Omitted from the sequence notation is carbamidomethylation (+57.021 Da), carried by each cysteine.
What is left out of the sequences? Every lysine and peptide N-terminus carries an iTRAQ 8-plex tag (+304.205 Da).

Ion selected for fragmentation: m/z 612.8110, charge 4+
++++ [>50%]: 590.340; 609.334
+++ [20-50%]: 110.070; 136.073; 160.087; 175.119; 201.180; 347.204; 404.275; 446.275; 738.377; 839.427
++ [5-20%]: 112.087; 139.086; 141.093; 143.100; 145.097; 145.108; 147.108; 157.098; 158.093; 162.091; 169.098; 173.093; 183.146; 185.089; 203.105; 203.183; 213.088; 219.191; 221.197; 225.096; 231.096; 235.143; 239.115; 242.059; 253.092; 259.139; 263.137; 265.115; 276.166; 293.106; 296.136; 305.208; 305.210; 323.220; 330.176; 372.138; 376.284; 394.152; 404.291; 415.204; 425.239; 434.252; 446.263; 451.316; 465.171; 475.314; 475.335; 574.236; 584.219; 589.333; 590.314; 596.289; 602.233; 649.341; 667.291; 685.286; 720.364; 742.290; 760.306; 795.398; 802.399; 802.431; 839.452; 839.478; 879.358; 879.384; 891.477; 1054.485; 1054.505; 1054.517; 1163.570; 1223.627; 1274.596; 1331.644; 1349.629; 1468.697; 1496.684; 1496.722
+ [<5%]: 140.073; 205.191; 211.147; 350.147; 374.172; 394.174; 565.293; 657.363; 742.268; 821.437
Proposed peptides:
- VADPDHDHTGFLTEYVATR, 90%
PTMs: only the fixed ones | Theoretical neutral mass: 2447.2024 Da | Explained intensity: 59% | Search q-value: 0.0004 | Measured neutral mass: 2447.215 Da
Marked peaks: 110.070: imm H, 112.087: imm R-NH3, 136.073: imm Y, 145.097: AT-CO internal, 158.093: y1-NH3, 173.093: AT internal, 175.119: y1, 213.088: DP internal, 225.096: DH-CO internal, 231.096: TE internal, 235.143: YV-CO internal, 239.115: HT internal, 253.092: DH internal, 259.139: y2-NH3, 263.137: YV internal, 276.166: y2, 296.136: HTG internal, 305.210: whole tag, 330.176: y3-NH3, 347.204: y3, 350.147: PDH internal, 376.284: a1, 404.275: b1, 446.275: y4, 465.171: DPDH internal, 475.314: b2, 590.340: b3, 596.289: b8²⁺, 602.233: PDHDH internal, 609.334: y5, 720.364: y6-H2O, 738.377: y6, 802.431: b5, 839.427: y7, 1054.505: b7, 1274.596: b9-H2O, 1331.644: b10-H2O, 1349.629: b10, 1496.722: b11

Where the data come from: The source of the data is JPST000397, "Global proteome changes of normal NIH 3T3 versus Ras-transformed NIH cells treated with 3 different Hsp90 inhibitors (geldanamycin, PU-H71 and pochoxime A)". The sample originates from Mus musculus. Experimental condition: material: cultured fibroblast cells; time: 24 h treatment; medium: DMEM with 10% fetal bovine serum; mixed in run: normal NIH-3T3 and Ras-transformed NIH-3T3 cells treated with vehicle (DMSO), geldanamycin, PU-H71 or pochoxime A. Peptides were produced with trypsin as the protease. Run on TripleTOF 5600.